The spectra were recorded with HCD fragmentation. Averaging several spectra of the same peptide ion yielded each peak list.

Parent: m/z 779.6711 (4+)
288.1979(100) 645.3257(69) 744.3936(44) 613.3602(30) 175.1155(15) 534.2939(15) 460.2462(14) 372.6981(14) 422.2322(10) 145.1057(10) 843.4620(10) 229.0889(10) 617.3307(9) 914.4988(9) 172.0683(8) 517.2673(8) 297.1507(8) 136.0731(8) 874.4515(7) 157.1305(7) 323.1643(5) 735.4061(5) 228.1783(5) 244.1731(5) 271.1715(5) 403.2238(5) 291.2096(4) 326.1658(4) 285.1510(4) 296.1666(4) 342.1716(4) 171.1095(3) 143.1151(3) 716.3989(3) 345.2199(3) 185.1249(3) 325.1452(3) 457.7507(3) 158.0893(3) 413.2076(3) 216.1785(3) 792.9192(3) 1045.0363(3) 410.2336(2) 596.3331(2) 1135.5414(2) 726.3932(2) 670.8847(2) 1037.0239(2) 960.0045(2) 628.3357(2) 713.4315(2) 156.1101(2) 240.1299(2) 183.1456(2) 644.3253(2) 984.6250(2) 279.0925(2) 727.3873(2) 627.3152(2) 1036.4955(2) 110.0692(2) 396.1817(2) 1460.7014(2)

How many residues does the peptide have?
Length: 26 residues.

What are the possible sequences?
[iTRAQ4plex]-VTDGQVVAIGNGIYDENNQK[iTRAQ4plex]VPIDLR - confident

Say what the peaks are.
175.1155 -> y1, 288.1979 -> y2, 403.2238 -> y3, 613.3602 -> y5, 984.6250 -> y7, 670.8847 -> y10(2+), 735.4061 -> y11(2+), 792.9192 -> y12(2+), 874.4515 -> y13(2+), 1045.0363 -> y17(2+), 244.1731 -> b1, 345.2199 -> b2, 460.2462 -> b3, 517.2673 -> b4, 645.3257 -> b5, 744.3936 -> b6, 843.4620 -> b7, 914.4988 -> b8, 158.0893 -> y1-NH3, 271.1715 -> y2-NH3, 596.3331 -> y5-NH3, 627.3152 -> b5-H2O, 726.3932 -> b6-H2O, 216.1785 -> a1, 617.3307 -> a5, 716.3989 -> a6, 143.1151 -> internal VA-CO, 157.1305 -> internal AI-CO, 171.1095 -> internal VA, 172.0683 -> internal GN, 185.1249 -> internal AI, 229.0889 -> internal NN, 279.0925 -> internal YD, 285.1510 -> internal GQV, 326.1658 -> internal PID, 342.1716 -> internal IGNG, 136.0731 -> immonium Y, 145.1057 -> whole tag, 727.3873 -> b6-H2O+i

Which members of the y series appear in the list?
y1, y2, y3, y5, y7, y10, y11, y12, y13 and y17.

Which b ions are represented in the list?
b1, b2, b3, b4, b5, b6, b7 and b8.

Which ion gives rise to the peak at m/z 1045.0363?
That peak, m/z 1045.0363, is y17(2+): the last 17 residues (GNGIYDENNQKVPIDLR), charge 2+.